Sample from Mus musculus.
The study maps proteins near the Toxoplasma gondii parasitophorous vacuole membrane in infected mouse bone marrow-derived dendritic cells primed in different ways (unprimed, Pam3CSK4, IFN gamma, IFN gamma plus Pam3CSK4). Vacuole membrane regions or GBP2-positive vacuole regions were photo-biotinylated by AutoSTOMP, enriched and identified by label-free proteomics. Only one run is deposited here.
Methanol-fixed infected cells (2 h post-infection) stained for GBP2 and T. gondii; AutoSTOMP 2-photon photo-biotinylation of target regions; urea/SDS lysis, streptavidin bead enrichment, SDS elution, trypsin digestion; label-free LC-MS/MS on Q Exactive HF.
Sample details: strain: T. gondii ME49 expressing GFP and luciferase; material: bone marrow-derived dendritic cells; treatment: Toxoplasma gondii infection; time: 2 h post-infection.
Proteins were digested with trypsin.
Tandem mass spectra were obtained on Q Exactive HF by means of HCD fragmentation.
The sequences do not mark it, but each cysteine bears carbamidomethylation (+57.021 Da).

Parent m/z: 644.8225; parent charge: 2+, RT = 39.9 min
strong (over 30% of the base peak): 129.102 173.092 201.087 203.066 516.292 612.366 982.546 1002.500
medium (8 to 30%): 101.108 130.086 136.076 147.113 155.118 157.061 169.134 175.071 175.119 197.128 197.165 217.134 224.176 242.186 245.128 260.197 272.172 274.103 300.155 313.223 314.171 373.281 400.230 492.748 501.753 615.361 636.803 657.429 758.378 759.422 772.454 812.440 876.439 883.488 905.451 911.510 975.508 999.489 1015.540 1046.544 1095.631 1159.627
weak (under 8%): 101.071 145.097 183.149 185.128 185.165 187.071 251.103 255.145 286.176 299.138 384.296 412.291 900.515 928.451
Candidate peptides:
1) SDADQDGNLLLK, probability 99%
Calculated monoisotopic mass: 1287.6307 Da
Backbone bonds with an ion: 8 of 11
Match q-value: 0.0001
Taxon: Mus musculus
Neutral mass: 1287.630 Da
Order not shown by the fragments: S1-D2, G7-L9
Fragment annotation:
129.102 y1-H2O
203.066 b2
147.113 y1
772.454 y7
657.429 y6
260.197 y2
175.071 a2
101.108 Imm-K
274.103 b3
883.488 y8-NH3
1015.540 y9
130.086 y1-NH3
373.281 y3
900.515 y8
101.071 Imm-Q
Apparently also in the isolation window: KLAVNM[+15.9949]VPFPR (2+, m/z 644.37): y1 175.119, b2 242.186, y2 272.172, b3 313.223, b4 412.291, y4 516.292, y5 615.361, y7 876.439, y8 975.508, y9 1046.544, y10 1159.627